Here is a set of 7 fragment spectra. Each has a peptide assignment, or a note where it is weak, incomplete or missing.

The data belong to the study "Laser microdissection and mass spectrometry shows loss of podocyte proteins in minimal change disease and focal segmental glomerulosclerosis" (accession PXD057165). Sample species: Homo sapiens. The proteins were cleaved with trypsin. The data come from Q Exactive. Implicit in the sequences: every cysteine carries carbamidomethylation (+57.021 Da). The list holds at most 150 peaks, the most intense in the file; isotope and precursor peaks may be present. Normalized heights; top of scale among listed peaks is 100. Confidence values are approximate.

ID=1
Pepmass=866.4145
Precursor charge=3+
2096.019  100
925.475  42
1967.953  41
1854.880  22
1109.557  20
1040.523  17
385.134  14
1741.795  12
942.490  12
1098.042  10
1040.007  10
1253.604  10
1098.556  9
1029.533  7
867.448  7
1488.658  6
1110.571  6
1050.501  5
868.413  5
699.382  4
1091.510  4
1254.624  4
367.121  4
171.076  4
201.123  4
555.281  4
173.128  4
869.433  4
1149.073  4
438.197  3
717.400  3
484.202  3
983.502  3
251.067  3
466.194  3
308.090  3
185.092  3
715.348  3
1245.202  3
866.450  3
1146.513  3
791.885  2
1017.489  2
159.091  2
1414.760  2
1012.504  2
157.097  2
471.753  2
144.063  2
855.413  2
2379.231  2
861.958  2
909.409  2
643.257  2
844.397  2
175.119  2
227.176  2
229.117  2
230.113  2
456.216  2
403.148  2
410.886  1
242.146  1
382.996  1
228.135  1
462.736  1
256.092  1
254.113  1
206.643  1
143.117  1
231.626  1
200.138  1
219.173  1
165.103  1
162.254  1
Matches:
1. EGDTVQLLCRGDGSPSPEYTLFR	99%
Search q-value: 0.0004
Peaks accounted for:
157.097: int. SP-CO
173.128: int. TV-CO
175.119: y1
185.092: int. SP
200.138: int. VQ-CO
201.123: int. TV
227.176: int. LL
228.135: int. VQ
385.134: b4-H2O
403.148: b4
484.202: b5-H2O
555.281: y9 2+
699.382: y5
925.475: y7
1012.504: y8
1040.007: y18-NH3 2+
1098.042: y19 2+
1109.557: y9
1253.604: y11
1488.658: b14
1741.795: y15
1854.880: y16
1967.953: y17
2096.019: y18

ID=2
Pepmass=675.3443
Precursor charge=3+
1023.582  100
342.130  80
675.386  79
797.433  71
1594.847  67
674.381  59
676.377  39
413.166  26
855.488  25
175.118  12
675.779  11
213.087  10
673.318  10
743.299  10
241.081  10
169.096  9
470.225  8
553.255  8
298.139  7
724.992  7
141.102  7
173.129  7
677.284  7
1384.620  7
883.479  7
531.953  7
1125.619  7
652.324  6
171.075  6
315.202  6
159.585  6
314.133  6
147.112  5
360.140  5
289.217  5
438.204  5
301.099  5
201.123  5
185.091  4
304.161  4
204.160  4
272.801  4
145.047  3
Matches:
1. (ac)-SETAPAETATPAPVEKSPAK	90%
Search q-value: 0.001
Peaks accounted for:
141.102: int. AP-CO
147.112: y1
169.096: int. AP
185.091: int. SP
201.123: y2-NH3
241.081: b2-H2O
298.139: int. PAE
315.202: y3
342.130: b3-H2O
360.140: b3
413.166: b4-H2O
470.225: int. PAETA
797.433: y16 2+
855.488: y8
883.479: y18 2+
1023.582: y10

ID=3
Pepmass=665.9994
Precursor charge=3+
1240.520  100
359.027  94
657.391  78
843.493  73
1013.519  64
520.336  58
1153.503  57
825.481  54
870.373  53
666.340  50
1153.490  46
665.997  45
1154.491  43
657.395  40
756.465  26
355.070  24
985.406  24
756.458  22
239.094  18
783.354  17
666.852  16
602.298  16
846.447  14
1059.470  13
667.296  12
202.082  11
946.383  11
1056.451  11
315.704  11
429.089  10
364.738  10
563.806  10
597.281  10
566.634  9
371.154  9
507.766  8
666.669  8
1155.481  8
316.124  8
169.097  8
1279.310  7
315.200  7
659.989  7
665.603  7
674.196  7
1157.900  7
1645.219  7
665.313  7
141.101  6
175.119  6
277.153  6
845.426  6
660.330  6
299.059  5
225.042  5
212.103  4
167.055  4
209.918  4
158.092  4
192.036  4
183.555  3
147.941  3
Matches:
1. LRLHHVSPADSGEYVCR	99%
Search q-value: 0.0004
Peaks accounted for:
141.101: int. PA-CO
158.092: y1-NH3
169.097: int. PA
175.119: y1
371.154: int. SPAD
520.336: b4
563.806: b10 2+
597.281: y4
657.395: b5
659.989: precursor-H2O 3+
660.330: precursor-H2O 3+ M+1
665.997: precursor 3+
756.465: b6
783.354: y6
825.481: b7-H2O
843.493: b7
870.373: y7
985.406: y8
1056.451: y9
1153.490: y10
1154.491: y10 M+1
1240.520: y11

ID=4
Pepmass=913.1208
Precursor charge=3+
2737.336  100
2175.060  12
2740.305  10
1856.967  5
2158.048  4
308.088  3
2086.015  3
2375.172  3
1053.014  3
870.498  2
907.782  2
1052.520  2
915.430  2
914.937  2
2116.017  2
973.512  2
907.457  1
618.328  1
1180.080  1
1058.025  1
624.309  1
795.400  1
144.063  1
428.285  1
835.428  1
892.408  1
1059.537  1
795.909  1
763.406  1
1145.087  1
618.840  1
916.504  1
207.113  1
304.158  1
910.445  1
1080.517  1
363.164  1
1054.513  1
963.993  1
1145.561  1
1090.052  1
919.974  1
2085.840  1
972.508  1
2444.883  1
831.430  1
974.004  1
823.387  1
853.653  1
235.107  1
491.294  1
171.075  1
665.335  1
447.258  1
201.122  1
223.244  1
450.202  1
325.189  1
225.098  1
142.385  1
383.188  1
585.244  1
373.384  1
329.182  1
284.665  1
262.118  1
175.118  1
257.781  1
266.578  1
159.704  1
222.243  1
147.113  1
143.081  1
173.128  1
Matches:
1. SFQSLACSPGLPAADRLSYSGRPGSR	60%
Peaks accounted for:
175.118: y1
207.113: a2
235.107: b2
329.182: int. QSL
363.164: b3
450.202: b4
618.328: y11 2+
795.400: y15 2+
795.909: y15 2+ M+1
907.457: precursor-NH3 3+
919.974: y18-H2O 2+
963.993: y19-NH3 2+
972.508: y19 2+
1052.520: y20 2+
1053.014: y20 2+ M+1
1856.967: y18
2086.015: y20-H2O
2158.048: y21-NH3
2175.060: y21
2375.172: y23
2737.336: precursor

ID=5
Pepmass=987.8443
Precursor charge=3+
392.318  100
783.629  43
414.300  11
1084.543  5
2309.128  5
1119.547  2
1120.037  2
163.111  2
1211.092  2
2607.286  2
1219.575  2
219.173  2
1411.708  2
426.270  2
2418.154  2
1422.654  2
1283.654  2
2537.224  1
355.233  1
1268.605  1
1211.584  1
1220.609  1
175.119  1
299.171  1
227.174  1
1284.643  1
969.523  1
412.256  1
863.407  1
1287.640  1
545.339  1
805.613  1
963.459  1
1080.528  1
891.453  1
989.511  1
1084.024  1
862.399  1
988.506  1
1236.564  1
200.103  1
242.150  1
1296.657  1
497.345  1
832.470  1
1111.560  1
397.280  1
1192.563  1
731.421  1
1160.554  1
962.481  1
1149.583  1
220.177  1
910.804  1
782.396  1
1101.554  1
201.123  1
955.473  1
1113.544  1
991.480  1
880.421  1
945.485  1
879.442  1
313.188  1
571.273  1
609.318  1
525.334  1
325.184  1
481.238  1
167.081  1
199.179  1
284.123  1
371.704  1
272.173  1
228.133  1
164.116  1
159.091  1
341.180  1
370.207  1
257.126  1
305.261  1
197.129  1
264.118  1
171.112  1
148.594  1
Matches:
1. ILQAVQAAEDAAGQALQQADHTWATVVR	90%
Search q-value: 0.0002
Peaks accounted for:
159.091: Imm-W
175.119: y1
199.179: a2
227.174: b2
355.233: b3
426.270: b4
497.345: a5
525.334: b5
545.339: y5
731.421: y6
832.470: y7
969.523: y8
1084.024: y20 2+
1084.543: y9
1119.547: y21 2+
1220.609: b13-H2O
1283.654: y11
1411.708: y12
2309.128: y22
2607.286: y25

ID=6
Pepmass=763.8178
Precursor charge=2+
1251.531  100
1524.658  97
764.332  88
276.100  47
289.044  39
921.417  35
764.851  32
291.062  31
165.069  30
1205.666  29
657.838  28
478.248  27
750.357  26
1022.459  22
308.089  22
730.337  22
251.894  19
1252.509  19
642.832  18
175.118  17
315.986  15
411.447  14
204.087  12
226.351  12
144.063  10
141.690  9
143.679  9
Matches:
1. M(ox)QNDTAENETTEK	90%
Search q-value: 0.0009
Peaks accounted for:
276.100: b2
478.248: y4
921.417: y8
1022.459: y9
1251.531: y11

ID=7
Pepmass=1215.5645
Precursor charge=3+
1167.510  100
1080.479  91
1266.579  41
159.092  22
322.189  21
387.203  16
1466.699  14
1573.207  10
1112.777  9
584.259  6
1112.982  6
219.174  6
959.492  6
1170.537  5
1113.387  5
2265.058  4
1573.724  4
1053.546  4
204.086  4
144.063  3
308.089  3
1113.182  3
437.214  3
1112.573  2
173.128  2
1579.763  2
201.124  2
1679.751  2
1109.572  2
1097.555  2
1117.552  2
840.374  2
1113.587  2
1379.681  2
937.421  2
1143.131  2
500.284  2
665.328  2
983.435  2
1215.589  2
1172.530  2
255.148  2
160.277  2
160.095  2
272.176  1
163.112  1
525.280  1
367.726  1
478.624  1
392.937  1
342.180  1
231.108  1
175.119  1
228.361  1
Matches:
1. SLWIGYSFLMHTAAGDEGGGQSLVSPGSCLEDFR	90%
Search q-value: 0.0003
Peaks accounted for:
159.092: Imm-W
160.095: Imm-W M+1
173.128: a2
175.119: y1
201.124: b2
322.189: y2
387.203: b3
437.214: y3
500.284: b4
584.259: y10 2+
983.435: y8
1080.479: y9
1167.510: y10
1266.579: y11
1466.699: y13
1573.207: y30 2+